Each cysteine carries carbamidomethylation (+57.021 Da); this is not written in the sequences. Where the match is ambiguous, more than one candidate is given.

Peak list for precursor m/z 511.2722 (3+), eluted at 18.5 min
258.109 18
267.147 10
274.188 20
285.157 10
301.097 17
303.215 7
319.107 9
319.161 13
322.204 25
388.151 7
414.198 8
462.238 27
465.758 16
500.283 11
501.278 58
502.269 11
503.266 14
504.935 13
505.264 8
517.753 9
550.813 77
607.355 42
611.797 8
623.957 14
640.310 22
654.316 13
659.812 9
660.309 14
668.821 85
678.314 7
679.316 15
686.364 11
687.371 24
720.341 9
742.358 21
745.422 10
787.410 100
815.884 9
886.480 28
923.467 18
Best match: ASCLVAATDAGALRR
Confidence: 0.90
Elemental formula: C62H110N22O21S
Precursor error: +0.7 ppm
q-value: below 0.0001
Taxon: Myxococcus xanthus
Residues whose order the peaks leave open: A1-S2, A7-D9, A10-R15
Peak identities:
mz,ion
301.097,b3-H2O
319.107,b3
322.204,y6++
465.758,y9++
501.278,y10++
505.264,precursor-H2O+++
550.813,y11++
607.355,y12++
687.371,y13++
Probably co-isolated: HVTWPEVR, 2+, precursor 512.27. Ions: y2 274.188, y4 500.283, y5 686.364, y6 787.410, y7 886.480

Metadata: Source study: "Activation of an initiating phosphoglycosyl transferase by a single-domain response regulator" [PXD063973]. Species of origin: Myxococcus xanthus DK 1622. Sample details: strain: DK1622 background; material: cells. Enzyme used for proteolysis: trypsin. For these measurements the instrument was Orbitrap Exploris 480 and fragmentation was done by HCD.